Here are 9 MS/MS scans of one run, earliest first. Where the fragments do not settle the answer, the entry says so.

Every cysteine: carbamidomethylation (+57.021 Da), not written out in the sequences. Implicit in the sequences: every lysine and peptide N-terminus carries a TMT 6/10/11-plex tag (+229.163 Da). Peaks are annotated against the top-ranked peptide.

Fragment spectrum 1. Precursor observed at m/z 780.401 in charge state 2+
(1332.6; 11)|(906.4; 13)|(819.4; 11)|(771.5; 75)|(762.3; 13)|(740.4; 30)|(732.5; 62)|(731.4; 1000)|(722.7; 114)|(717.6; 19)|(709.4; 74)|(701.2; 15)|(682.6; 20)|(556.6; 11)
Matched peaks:
mz,ion
731.4,precursor-H3PO4(2+)
771.5,precursor-H2O(2+)
ID: RTS(ph)SGGGGGTGK, 55%; RT(ph)SSGGGGGTGK, 30%; RTSS(ph)GGGGGTGK, 5%

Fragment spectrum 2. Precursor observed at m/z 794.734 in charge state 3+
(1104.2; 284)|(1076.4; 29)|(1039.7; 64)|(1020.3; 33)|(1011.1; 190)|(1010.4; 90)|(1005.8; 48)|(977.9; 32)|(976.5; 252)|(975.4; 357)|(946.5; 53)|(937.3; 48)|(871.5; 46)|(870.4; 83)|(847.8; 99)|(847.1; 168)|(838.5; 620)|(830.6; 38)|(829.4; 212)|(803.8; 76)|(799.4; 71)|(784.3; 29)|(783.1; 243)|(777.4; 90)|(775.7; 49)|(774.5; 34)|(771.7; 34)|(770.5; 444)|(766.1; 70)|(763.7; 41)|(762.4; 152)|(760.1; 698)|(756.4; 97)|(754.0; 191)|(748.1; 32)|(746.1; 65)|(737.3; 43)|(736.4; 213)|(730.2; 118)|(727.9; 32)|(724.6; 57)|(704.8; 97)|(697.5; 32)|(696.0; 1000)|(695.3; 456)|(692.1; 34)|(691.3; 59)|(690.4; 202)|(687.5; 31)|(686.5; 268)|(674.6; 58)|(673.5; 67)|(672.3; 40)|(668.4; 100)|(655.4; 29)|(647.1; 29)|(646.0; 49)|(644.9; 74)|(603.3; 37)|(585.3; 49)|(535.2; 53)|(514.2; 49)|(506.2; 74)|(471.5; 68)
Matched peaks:
mz,ion
690.4,y7
777.4,y8 +S
975.4,y10 +PT
1076.4,y11 +T
704.8,b9(2+)
1010.4,b15(2+)
655.4,b9-H3PO4(2+)
762.4,precursor-H3PO4(3+)
691.3,y7 13C
976.5,y10 13C
ID: KPASVS(ph)PTTPTSPTEGEAS, 65%; KPAS(ph)VSPTTPTSPTEGEAS, 20%; KPASVSPTT(ph)PTSPTEGEAS, 5%

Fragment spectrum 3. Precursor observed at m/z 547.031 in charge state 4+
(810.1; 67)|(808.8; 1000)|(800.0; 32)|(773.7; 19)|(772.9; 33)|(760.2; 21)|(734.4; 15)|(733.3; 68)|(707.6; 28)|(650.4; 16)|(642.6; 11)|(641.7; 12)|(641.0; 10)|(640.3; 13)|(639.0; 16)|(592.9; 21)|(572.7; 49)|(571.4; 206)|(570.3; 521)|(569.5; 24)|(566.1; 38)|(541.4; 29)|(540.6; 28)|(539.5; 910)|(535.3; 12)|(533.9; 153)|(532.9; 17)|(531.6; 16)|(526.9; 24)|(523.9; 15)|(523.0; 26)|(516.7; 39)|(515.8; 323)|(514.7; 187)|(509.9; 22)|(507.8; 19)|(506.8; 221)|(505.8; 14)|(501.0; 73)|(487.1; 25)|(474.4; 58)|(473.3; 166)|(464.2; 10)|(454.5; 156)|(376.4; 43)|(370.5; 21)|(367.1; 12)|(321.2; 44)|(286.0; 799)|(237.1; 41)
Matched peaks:
mz,ion
376.4,y1 +K
473.3,y2 +P
570.3,y3 +P
286.0,y3(2+)
592.9,b6(2+)
707.6,b8(2+) +DN
772.9,b9(2+) +M
808.8,b10(2+) +A
474.4,y2 13C
571.4,y3 13C
ID: DMS(ph)PSKDNMAPPK, 90%; DMSPS(ph)KDNMAPPK, 10%

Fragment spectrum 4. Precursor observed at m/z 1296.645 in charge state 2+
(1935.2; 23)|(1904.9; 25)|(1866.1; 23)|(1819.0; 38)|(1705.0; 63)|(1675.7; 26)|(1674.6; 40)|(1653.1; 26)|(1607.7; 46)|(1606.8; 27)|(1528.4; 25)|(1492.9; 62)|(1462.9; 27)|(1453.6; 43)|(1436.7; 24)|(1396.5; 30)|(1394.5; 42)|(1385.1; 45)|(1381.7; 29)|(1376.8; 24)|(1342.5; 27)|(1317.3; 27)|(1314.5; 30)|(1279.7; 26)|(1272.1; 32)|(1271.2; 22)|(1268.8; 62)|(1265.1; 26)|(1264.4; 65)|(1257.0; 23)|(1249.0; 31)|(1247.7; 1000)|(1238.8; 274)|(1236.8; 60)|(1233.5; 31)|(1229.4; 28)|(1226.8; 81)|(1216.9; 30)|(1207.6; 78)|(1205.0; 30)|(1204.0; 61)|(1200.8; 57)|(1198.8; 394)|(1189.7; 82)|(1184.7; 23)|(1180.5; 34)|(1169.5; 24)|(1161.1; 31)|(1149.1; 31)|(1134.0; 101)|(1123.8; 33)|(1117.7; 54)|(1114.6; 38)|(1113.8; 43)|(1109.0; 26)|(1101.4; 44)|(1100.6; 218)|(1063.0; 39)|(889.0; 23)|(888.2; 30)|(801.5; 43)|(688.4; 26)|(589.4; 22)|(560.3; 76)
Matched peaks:
mz,ion
560.3,y3 +PSK
1268.8,y7
1492.9,y9 +GS(ph)
1607.7,y10 +D
1705.0,y11 +P
1904.9,y13 +LS
589.4,b3 +TEE
688.4,b4 +V
801.5,b5 +L
1100.6,b8 +SPD
1866.1,b13
1606.8,y11-H3PO4
1226.8,b10-H3PO4
1935.2,b14-H3PO4
1247.7,precursor-H3PO4(2+)
ID: TEEVLSPDGS(ph)PSKS(ph)PSK, 90%; TEEVLSPDGS(ph)PS(ph)KSPSK, 5%

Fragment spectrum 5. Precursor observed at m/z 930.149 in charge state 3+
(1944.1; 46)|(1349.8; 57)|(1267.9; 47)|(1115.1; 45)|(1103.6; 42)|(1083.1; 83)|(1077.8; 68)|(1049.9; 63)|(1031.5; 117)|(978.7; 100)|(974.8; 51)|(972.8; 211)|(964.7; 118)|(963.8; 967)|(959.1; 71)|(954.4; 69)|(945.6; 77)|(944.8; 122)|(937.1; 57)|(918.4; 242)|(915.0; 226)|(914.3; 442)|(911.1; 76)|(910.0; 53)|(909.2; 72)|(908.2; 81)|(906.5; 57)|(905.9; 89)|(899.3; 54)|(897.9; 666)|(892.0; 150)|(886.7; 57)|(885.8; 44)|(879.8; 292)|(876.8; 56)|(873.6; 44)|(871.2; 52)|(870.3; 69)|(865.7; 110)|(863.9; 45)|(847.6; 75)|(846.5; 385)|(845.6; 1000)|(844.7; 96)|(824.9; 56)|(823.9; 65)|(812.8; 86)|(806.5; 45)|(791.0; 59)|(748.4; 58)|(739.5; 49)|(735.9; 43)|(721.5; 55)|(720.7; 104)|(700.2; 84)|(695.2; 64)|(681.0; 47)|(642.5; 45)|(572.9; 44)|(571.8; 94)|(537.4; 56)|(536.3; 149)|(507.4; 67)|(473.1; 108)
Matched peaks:
mz,ion
536.3,y2 +CK
748.4,y4 +LV
845.6,y5 +P
1031.5,y7 +SV
739.5,y11(2+)
720.7,b8(2+)
879.8,b11(2+) +STE
1944.1,b13 +SV
972.8,b13(2+)
1077.8,b15(2+) +PL
507.4,b5-H3PO4(2+)
571.8,b6-H3PO4(2+)
963.8,b13-H2O(2+)
473.1,b4(2+) or y6(2+)
914.3,b12-H2O(2+) or y14-H2O(2+)
944.8,y6 or b4
897.9,precursor-H3PO4(3+)
537.4,y2 13C
846.5,y5 13C
ID: LKEDS(ph)EAESTESVPLVCK, 90%; LKEDSEAESTES(ph)VPLVCK, 5%

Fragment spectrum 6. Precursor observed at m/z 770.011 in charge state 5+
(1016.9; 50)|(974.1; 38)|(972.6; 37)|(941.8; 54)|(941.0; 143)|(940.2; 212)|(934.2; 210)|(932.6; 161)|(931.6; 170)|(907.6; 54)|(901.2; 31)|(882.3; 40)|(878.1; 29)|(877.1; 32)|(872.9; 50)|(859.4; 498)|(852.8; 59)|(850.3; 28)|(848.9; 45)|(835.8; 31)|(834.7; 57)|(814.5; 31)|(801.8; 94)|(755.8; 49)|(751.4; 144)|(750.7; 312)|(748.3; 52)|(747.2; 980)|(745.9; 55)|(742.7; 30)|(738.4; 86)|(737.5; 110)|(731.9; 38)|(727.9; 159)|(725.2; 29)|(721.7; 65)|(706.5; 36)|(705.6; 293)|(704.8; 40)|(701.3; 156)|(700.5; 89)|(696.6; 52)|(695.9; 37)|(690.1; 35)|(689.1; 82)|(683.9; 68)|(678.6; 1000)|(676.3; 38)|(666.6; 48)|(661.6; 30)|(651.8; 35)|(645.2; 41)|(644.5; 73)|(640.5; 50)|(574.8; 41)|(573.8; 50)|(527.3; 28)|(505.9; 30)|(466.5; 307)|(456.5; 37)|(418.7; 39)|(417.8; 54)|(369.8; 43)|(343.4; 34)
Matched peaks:
mz,ion
456.5,y4
527.3,y5 +A
640.5,y6 +I
737.5,y7 +P
834.7,y8 +P
931.6,y9 +P
466.5,y9(2+)
705.6,y13(2+)
859.4,y16(2+) +PPI
343.4,b1 +L
689.1,b10(2+)
1016.9,b16-H3PO4(2+)
678.6,b16-H3PO4(3+)
940.2,b23-H3PO4(3+)
750.7,precursor-H3PO4(5+)
835.8,y8 13C
ID: LPPGKPGVGDVSRPFS(ph)PPIHSSS(ph)PPPIAPLAR, 30%; LPPGKPGVGDVSRPFSPPIHS(ph)SS(ph)PPPIAPLAR, 20%; LPPGKPGVGDVSRPFSPPIHSS(ph)S(ph)PPPIAPLAR, 10%; LPPGKPGVGDVSRPFS(ph)PPIHS(ph)SSPPPIAPLAR, 10%

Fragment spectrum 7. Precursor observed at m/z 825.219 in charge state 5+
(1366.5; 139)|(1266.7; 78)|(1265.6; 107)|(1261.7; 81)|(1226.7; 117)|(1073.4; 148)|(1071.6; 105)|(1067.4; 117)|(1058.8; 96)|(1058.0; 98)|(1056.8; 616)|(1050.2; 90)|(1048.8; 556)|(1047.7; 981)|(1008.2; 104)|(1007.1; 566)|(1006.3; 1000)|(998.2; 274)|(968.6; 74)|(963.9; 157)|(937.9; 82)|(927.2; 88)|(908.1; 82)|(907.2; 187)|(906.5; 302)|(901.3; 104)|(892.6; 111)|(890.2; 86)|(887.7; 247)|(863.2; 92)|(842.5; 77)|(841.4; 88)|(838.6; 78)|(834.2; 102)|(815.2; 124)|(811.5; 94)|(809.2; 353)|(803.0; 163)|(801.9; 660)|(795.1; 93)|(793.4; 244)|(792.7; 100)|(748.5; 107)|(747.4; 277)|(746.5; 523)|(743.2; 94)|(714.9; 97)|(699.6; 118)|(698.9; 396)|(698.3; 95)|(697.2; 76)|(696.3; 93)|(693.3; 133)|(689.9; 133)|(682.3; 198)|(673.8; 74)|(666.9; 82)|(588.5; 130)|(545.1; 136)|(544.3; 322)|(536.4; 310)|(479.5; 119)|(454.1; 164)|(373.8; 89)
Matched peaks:
mz,ion
536.4,y2 +CK
746.5,y4 +PI
373.8,y4(2+)
906.5,y5 +C
1006.3,y16(2+)
699.6,b12(2+)
793.4,b14(2+) +TS
1056.8,b18(2+)
1366.5,b24(2+)
1047.7,b18-H2O(2+)
747.4,y4 13C
ID: SPSVSPDRGSTPTSPY(ph)SVPQIAPLPSSTLCPICK, 25%; SPSVS(ph)PDRGSTPTSPYSVPQIAPLPSSTLCPICK, 15%; SPSVSPDRGSTPTS(ph)PYSVPQIAPLPSSTLCPICK, 15%; S(ph)PSVSPDRGSTPTSPYSVPQIAPLPSSTLCPICK, 10%

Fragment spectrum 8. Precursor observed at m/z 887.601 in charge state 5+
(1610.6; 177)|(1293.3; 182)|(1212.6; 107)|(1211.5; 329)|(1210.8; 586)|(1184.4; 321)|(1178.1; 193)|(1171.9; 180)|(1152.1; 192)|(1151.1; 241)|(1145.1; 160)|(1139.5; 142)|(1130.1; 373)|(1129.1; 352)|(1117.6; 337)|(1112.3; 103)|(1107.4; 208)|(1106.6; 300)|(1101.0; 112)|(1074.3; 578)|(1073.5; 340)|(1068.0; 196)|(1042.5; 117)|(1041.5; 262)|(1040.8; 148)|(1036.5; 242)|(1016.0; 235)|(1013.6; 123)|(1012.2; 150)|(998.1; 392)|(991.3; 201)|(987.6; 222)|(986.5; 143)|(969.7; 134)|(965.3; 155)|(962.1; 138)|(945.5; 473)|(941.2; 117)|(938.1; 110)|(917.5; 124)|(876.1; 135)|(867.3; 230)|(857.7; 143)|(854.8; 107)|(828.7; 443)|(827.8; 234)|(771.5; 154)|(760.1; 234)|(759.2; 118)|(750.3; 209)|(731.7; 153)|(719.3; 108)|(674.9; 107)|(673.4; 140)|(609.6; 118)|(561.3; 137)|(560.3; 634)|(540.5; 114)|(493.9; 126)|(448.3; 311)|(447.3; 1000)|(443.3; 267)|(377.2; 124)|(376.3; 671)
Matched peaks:
mz,ion
376.3,y1 +K
447.3,y2 +A
560.3,y3 +L
673.4,y4 +I
443.3,y6(2+) +PD
986.5,y7 +T
493.9,y7(2+)
1117.6,y8 +M
827.8,b12(2+)
1129.1,b18(2+)
1210.8,b19(2+) +Y
771.5,b11(2+) or y5-NH3
377.2,y1 13C
448.3,y2 13C
561.3,y3 13C
ID: IDEPNTPYHNMIGDDEDAYSDS(ph)EGNEVMTPDILAK, 35%; IDEPNTPYHNMIGDDEDAY(ph)SDSEGNEVMTPDILAK, 25%; IDEPNTPYHNMIGDDEDAYS(ph)DSEGNEVMTPDILAK, 20%; IDEPNT(ph)PYHNMIGDDEDAYSDSEGNEVMTPDILAK, 10%

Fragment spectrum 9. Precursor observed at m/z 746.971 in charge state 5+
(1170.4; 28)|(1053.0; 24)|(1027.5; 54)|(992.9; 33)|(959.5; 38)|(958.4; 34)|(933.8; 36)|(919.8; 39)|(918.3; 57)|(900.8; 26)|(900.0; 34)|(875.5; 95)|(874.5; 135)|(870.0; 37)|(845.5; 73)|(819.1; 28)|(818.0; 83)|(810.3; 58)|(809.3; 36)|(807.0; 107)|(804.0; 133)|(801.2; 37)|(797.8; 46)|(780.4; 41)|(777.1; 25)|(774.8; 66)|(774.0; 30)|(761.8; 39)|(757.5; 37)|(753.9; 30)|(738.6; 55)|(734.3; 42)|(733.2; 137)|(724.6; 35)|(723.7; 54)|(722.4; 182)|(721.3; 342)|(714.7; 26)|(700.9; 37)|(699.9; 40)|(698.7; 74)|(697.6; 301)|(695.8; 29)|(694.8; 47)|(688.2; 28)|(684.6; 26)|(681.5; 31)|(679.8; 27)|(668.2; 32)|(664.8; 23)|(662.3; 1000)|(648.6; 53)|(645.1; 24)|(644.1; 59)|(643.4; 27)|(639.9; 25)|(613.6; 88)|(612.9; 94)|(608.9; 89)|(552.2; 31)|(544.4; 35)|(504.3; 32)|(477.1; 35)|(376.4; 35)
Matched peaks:
mz,ion
376.4,y1 +K
544.4,y3 +PA
662.3,y11(2+)
697.6,y12(2+) +A
733.2,y13(2+) +A
721.3,b5
818.0,b14(2+)
874.5,b15(2+) +L
722.4,b5 13C
ID: GAS(ph)PVPESSLTADLLSVDAFAAPSPASTAS(ph)PAK, 45%; GASPVPES(ph)SLTADLLSVDAFAAPSPASTAS(ph)PAK, 10%; GAS(ph)PVPESSLTADLLSVDAFAAPS(ph)PASTASPAK, 5%; GASPVPESS(ph)LTADLLSVDAFAAPSPASTAS(ph)PAK, 5%

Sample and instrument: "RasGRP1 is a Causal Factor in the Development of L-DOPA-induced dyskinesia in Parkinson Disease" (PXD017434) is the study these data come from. Sampled organism(s): Mus musculus. The study asks how striatal RasGRP1 contributes to L-DOPA-induced dyskinesia in a 6-hydroxydopamine lesioned mouse model of Parkinson disease. Striatum from wild type and RasGRP1 knockout mice treated with L-DOPA was analysed by TMT-labelled phosphoproteomics, with both genotypes multiplexed in each plex. Recorded for this sample: material: striatum; treatment: L-DOPA; extract: phosphopeptide enrichment (Fe-NTA). Digested with trypsin. For these measurements the instrument was Orbitrap Fusion and fragmentation was done by CID. Expect fragment mass errors of up to 0.5 m/z.